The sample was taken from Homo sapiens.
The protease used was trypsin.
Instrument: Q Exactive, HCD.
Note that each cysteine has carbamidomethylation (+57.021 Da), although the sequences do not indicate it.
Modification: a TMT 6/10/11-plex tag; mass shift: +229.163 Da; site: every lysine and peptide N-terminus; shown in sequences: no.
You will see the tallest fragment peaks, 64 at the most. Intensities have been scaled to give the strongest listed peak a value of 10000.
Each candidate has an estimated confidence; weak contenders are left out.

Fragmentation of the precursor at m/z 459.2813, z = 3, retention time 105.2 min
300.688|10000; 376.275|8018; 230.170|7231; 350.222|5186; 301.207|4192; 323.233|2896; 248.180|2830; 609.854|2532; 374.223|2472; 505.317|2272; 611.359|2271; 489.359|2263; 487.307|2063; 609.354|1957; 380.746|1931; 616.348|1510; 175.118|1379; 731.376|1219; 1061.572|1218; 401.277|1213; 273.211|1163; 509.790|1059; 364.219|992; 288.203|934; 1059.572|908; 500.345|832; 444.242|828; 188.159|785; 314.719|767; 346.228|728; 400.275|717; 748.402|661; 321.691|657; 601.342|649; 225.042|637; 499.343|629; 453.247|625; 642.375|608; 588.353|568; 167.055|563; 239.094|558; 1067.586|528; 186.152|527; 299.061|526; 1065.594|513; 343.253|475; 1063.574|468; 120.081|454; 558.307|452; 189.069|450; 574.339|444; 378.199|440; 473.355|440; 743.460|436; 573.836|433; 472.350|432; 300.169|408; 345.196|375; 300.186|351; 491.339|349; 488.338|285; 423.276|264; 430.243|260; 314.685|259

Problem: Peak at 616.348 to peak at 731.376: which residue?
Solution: The separation is 115.028, consistent with aspartate (D) at residue mass 115.027.

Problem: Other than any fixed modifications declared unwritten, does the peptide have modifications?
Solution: Nope.

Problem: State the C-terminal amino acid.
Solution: Lysine (K)

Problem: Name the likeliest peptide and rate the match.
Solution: GSIEDRLK
Chance of being right: 0.99

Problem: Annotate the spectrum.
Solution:
230.170 → whole tag
314.719 → y3-NH3^2
323.233 → y3^2
346.228 → a2
374.223 → b2
376.275 → y1
380.746 → y4^2
444.242 → b6^2
487.307 → b3
489.359 → y2
588.353 → a4
616.348 → b4
731.376 → b5
743.460 → y4-NH3

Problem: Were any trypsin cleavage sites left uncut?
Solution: 1, on the C-terminal side of R6.